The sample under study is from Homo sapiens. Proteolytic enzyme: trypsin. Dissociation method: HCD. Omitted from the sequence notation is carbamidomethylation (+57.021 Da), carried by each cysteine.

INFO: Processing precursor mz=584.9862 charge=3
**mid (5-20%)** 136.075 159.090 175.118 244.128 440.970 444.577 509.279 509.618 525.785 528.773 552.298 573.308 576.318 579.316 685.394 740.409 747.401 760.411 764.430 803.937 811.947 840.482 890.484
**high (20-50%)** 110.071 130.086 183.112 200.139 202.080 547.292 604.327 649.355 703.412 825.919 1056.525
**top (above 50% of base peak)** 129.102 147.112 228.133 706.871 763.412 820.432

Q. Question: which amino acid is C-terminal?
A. Lysine, i.e. K.

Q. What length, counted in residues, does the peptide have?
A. A total of 15 residues.

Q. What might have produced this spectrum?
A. LNIDKISEHVEEAKK (confident, 99%)

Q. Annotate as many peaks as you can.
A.
imm(H)	110.071
y(1)-H2O	129.102
y(1)-NH3	130.086
y(1)	147.112
a(2)	200.139
b(2)	228.133
internal-DK	244.128
y(13)+++	509.279
y(13)+++ 13C	509.618
b(9)++	525.785
y(9)++	528.773
y(14)+++	547.292
parent-NH3+++	579.316
y(5)	604.327
y(11)++	649.355
y(6)-H2O	685.394
y(12)++	706.871
y(13)++	763.412
y(14)++	820.432
y(9)	1056.525